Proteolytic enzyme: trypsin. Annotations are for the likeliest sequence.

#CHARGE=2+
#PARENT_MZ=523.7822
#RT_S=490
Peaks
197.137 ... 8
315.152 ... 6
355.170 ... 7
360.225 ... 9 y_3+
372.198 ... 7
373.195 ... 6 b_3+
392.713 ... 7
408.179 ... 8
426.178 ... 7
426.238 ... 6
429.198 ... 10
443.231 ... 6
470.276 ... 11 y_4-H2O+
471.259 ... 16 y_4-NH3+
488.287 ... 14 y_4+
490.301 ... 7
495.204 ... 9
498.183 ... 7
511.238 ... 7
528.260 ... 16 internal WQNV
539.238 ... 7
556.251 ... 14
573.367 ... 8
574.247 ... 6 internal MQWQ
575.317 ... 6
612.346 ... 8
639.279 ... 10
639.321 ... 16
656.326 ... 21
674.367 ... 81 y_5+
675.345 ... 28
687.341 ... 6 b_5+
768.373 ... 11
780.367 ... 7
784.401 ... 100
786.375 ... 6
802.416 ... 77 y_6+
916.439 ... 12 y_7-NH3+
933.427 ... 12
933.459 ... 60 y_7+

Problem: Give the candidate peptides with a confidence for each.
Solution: IMQWQNVK 99%

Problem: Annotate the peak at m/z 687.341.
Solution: m/z 687.341, ion b_5+, the first 5 residues (IMQWQ), charge 1+.

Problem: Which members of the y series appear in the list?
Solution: y3, y4, y5, y6 and y7.

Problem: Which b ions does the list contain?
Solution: b3 and b5.